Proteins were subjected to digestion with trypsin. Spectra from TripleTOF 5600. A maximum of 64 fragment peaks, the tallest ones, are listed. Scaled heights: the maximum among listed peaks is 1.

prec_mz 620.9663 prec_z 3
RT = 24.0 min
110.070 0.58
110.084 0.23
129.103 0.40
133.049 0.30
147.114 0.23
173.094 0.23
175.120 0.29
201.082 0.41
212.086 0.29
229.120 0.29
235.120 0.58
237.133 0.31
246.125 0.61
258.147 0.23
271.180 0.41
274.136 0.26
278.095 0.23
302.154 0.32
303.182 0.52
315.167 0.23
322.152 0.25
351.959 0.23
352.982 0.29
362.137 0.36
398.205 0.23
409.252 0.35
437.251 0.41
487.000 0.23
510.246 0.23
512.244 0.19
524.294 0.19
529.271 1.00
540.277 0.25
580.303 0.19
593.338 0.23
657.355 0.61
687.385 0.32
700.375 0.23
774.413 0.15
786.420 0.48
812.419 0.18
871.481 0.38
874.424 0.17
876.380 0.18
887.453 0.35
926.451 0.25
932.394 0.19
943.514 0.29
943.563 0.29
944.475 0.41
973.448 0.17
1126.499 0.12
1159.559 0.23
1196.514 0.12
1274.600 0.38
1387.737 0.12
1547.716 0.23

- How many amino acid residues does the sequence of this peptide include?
  The peptide is 16 residues long.

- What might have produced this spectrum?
  EALC(cam)LDSQGTEKPEQR - very strong

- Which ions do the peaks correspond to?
  175.12 = y1, 303.18 = y2, 529.27 = y4, 657.36 = y5, 786.42 = y6, 887.45 = y7, 944.48 = y8, 1159.56 = y10, 1274.60 = y11, 1547.72 = y13, 512.24 = y4-NH3, 926.45 = y8-H2O, 173.09 = a2

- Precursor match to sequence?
  Computed m/z 620.9634, giving +4.7 ppm error.